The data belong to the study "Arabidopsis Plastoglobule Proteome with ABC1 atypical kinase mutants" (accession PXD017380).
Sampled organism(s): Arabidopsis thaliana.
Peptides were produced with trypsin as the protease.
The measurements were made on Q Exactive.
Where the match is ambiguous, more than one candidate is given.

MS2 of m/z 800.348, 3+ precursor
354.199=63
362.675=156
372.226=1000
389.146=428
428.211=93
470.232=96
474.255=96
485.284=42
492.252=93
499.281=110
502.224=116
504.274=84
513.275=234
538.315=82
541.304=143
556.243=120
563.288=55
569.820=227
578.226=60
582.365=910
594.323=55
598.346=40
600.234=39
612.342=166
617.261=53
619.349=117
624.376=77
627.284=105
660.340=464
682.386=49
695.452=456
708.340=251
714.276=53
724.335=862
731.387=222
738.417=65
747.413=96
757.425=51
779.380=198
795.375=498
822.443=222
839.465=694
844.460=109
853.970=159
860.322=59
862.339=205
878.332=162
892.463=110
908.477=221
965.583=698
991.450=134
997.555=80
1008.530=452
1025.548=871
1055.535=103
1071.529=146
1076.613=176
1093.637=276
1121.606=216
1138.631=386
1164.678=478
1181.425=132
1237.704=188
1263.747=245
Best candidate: [-17.0265]-QYNLDNM[+15.9949]MDGFYIAPAFM[+15.9949]DK (prob. 0.70); alternatively [-17.0265]-QYNLDNMM[+15.9949]DGFYIAPAFM[+15.9949]DK (prob. 0.15)
Observed mass: 2398.022 Da
Ion assignments (top candidate): {"y4": 556.243, "y5": 627.284, "y6": 724.335, "y6²⁺": 362.675, "y7": 795.375, "y9": 1071.529, "b3": 389.146, "b4": 502.224, "b5": 617.261, "b7": 878.332, "b10": 1181.425, "y6-CH4SO": 660.340, "y8-CH4SO": 844.460, "b5-NH3": 600.234, "b6-NH3": 714.276, "b7-H2O": 860.322, "internal-PAFM[+15.9949]D": 578.226}